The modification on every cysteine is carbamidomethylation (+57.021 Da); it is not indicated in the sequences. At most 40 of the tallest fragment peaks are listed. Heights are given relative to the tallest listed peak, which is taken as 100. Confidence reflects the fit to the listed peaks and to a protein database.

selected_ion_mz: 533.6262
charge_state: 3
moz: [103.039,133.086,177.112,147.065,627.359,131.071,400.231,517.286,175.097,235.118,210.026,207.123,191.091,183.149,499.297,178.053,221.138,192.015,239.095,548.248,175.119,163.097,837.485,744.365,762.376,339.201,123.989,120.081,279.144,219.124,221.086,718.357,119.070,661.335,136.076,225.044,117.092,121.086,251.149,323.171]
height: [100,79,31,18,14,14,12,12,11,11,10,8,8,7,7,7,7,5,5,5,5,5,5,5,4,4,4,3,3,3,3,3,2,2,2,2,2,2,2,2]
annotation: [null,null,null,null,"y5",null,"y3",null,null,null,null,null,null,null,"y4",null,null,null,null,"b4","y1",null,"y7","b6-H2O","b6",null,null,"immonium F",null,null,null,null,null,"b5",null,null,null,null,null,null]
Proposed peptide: FRDEITPIQVPQR
Reliability: fairly high
Elemental formula: C71H115N21O21
Precursor mass error: -0.5 ppm
Matched intensity: 14%
Bond coverage: 7 of 12
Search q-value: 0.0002

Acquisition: Cleaved with trypsin. Note that the instrument was Orbitrap Fusion. The software merged each recognised isotope cluster into one peak at charge 1.